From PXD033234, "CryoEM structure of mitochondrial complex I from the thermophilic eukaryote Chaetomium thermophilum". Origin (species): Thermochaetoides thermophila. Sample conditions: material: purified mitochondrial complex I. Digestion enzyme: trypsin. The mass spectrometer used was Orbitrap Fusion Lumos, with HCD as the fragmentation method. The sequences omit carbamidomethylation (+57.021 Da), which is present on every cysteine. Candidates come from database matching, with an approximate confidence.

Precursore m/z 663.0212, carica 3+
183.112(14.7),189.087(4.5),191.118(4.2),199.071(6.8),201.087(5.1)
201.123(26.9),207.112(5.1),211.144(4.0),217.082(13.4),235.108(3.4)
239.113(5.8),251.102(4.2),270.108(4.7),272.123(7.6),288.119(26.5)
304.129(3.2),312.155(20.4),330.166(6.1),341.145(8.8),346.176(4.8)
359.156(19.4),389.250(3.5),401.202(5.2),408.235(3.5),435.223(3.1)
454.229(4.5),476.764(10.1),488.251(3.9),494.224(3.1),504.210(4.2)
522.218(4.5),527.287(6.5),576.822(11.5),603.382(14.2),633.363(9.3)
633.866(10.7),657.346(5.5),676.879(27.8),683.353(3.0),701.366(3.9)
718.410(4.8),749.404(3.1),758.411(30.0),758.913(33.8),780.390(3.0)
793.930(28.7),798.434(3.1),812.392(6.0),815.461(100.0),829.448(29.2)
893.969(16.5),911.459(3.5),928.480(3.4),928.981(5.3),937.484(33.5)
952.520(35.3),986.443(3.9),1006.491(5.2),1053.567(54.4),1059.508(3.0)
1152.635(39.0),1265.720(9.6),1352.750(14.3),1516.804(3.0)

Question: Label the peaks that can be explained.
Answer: y3 at 389.250, y5 at 603.382, y6 at 718.410, y7 at 815.461, y7^2+ at 408.235, y8 at 952.520, y8^2+ at 476.764, y9 at 1053.567, y9^2+ at 527.287, y10 at 1152.635, y10^2+ at 576.822, y11 at 1265.720, y11^2+ at 633.363, y12 at 1352.750, y12^2+ at 676.879, y13^2+ at 758.411, y14^2+ at 793.930, y15^2+ at 829.448, y16^2+ at 893.969, y17^2+ at 937.484, b2 at 201.123, b3 at 330.166, b4 at 401.202, y7-17 at 798.434, y13-18^2+ at 749.404, y17-18^2+ at 928.480, b2-18 at 183.112, b3-18 at 312.155, b5-18 at 454.229, precursor-17^3+ at 657.346, int. SE-28 at 189.087, int. SE-18 at 199.071, int. EA at 201.087, int. AY-28 at 207.112, int. SE at 217.082, int. AY at 235.108, int. TH at 239.113, int. YS at 251.102, int. SEA-18 at 270.108, int. EAA at 272.123, int. SEA at 288.119, int. SEAA at 359.156, int. AYSI at 435.223, y11^2+ M+1 at 633.866, y13^2+ M+1 at 758.913, y17-18^2+ M+1 at 928.981

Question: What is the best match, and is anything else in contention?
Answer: ISEAAYSIVTHPDTIITR
Probability correct: 99%

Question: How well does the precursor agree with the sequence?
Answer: The calculated m/z comes out at 663.0213, for an error of -0.2 ppm.

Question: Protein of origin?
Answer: Uncharacterized protein (CTHT_0060050, G0SEX6, Chaetomium thermophilum), residues 169 to 186.

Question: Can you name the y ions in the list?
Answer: y3, y5, y6, y7, y8, y9, y10, y11, y12, y13, y14, y15, y16 and y17.